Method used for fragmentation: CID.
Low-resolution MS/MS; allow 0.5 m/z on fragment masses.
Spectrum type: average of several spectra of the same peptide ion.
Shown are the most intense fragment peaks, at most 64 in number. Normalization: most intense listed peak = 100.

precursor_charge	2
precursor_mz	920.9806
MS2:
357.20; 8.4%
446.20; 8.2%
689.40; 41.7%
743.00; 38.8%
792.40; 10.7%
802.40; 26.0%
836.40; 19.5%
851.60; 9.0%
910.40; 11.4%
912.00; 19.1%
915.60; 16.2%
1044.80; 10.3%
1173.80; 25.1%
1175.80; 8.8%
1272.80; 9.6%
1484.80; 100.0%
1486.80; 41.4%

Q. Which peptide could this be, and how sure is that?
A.
1. VASVPDVEEILNEAEVK	near certain

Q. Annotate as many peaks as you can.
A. 446.20 [y4]; 689.40 [y6]; 802.40 [y7]; 915.60 [y8]; 1044.80 [y9]; 1173.80 [y10]; 1272.80 [y11]; 1484.80 [y13]; 743.00 [y13^2]; 792.40 [y14^2]; 836.40 [y15^2]; 357.20 [b4]; 912.00 [prec-H2O^2]

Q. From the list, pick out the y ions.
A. y4, y6, y7, y8, y9, y10, y11, y13, y14 and y15.

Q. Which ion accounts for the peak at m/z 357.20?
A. m/z 357.20 corresponds to b4, i.e. the first 4 residues (VASV), charge 1+.